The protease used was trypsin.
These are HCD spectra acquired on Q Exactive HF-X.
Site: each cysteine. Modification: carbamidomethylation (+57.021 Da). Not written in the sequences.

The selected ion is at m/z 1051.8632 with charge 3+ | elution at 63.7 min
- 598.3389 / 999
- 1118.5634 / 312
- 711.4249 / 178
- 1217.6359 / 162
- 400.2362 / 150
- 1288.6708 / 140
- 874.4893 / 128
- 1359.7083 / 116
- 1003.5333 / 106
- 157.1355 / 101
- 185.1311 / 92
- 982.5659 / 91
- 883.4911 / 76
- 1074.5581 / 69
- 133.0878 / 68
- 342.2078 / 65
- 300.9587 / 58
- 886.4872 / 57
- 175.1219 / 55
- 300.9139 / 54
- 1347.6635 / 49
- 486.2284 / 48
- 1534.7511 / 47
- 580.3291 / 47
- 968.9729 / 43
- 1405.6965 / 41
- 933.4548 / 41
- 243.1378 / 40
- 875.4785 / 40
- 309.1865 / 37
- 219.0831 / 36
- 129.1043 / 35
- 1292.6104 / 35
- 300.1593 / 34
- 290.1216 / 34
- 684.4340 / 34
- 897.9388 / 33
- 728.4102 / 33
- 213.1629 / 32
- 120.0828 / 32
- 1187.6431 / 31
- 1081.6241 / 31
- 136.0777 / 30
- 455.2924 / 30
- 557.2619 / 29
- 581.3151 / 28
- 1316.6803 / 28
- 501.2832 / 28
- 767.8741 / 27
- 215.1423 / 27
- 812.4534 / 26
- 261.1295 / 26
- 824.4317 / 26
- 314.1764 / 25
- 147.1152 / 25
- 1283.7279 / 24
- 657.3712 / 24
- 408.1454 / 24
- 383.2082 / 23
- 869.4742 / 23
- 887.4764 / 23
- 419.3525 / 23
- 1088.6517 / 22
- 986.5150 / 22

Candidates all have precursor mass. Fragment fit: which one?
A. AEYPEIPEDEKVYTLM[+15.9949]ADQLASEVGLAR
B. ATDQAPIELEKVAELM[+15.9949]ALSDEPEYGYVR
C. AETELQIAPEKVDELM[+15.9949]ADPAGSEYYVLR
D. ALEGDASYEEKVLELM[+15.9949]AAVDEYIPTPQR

Selected: D, ALEGDASYEEKVLELM[+15.9949]AAVDEYIPTPQR.

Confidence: high
Peaks accounted for: 175.1219 -> y(1), 400.2362 -> y(3), 501.2832 -> y(4), 598.3389 -> y(5), 711.4249 -> y(6), 874.4893 -> y(7), 1003.5333 -> y(8), 1118.5634 -> y(9), 1217.6359 -> y(10), 1288.6708 -> y(11), 1359.7083 -> y(12), 185.1311 -> b(2), 314.1764 -> b(3), 486.2284 -> b(5), 557.2619 -> b(6), 1292.6104 -> b(12), 1405.6965 -> b(13), 1534.7511 -> b(14), 767.8741 -> b(14)^2, 824.4317 -> b(15)^2, 897.9388 -> b(16)^2, 933.4548 -> b(17)^2, 968.9729 -> b(18)^2, 383.2082 -> y(3)-NH3, 580.3291 -> y(5)-H2O, 581.3151 -> y(5)-NH3, 986.5150 -> y(8)-NH3, 157.1355 -> a(2), 213.1629 -> internal VL, 215.1423 -> internal LE-CO, 219.0831 -> internal M[+15.9949]A, 243.1378 -> internal LE, 261.1295 -> internal LM[+15.9949], 290.1216 -> internal M[+15.9949]AA, 300.1593 -> internal LEG, 342.2078 -> internal VLE, 408.1454 -> internal DEY, 455.2924 -> internal VLEL, 136.0777 -> imm. Y